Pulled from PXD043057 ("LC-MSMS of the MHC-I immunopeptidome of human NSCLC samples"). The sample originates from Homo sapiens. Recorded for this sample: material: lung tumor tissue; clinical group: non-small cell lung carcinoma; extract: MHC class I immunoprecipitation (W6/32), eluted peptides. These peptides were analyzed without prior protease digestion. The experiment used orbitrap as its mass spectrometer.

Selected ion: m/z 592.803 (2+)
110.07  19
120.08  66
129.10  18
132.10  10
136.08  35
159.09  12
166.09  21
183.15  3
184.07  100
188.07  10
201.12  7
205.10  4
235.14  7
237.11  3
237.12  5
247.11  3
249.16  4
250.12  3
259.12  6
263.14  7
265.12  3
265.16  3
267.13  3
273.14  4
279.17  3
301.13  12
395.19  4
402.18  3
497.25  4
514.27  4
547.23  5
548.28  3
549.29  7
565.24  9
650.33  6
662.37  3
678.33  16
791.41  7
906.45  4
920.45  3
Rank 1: HYTYILEVF (high)
Mods: none
Calculated monoisotopic mass: 1183.5914 Da
Explained intensity: 49%
Backbone bonds with an ion: 7 of 8
Order not fixed by the main ion series: H1-Y2
Fragment annotation:
110.07  19 (imm H)
120.08  66 (imm F)
129.10  18 (unknown)
132.10  10 (unknown)
136.08  35 (imm Y)
159.09  12 (unknown)
166.09  21 (y1)
183.15  3 (unknown)
184.07  100 (unknown)
188.07  10 (unknown)
201.12  7 (unknown)
205.10  4 (unknown)
235.14  7 (unknown)
237.11  3 (unknown)
237.12  5 (internal-YT-CO)
247.11  3 (internal-YT-H2O)
249.16  4 (unknown)
250.12  3 (unknown)
259.12  6 (unknown)
263.14  7 (unknown)
265.12  3 (internal-YT)
265.16  3 (y2)
267.13  3 (unknown)
273.14  4 (a2)
279.17  3 (unknown)
301.13  12 (b2)
395.19  4 (unknown)
402.18  3 (b3)
497.25  4 (unknown)
514.27  4 (unknown)
547.23  5 (b4-H2O)
548.28  3 (unknown)
549.29  7 (unknown)
565.24  9 (b4)
650.33  6 (a5)
662.37  3 (unknown)
678.33  16 (b5)
791.41  7 (b6)
906.45  4 (unknown)
920.45  3 (b7)